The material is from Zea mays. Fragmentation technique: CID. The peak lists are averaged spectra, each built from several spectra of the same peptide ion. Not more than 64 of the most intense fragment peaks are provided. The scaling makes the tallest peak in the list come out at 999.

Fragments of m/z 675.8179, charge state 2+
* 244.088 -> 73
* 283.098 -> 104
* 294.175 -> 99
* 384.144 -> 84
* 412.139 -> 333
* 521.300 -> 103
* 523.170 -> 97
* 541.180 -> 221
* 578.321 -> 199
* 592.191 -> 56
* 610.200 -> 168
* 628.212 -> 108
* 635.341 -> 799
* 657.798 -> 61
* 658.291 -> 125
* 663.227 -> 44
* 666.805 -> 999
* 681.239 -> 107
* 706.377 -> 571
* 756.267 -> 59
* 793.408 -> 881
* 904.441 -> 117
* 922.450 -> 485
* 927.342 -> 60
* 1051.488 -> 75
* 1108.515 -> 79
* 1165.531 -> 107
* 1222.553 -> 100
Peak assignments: {"y2": 294.175, "y5": 521.300, "y6": 578.321, "y7": 635.341, "y8": 706.377, "y9": 793.408, "y10": 922.450, "y11": 1051.488, "y12": 1108.515, "y13": 1165.531, "y14": 1222.553, "y10-H2O": 904.441, "b4-NH3": 283.098, "b5-NH3": 412.139, "b6-NH3": 541.180, "b7-NH3": 628.212, "b9-NH3": 756.267, "parent-H2O^2+": 666.805, "int GGE": 244.088}
ID: QGGGEESAGGGGLFK
Probability: 0.99
PTMs: none; Formula: C56H87N17O22; Monoisotopic mass: 1349.6212 Da; Explained intensity: 87%; Residues whose order the peaks leave open: G11-L13, F14-K15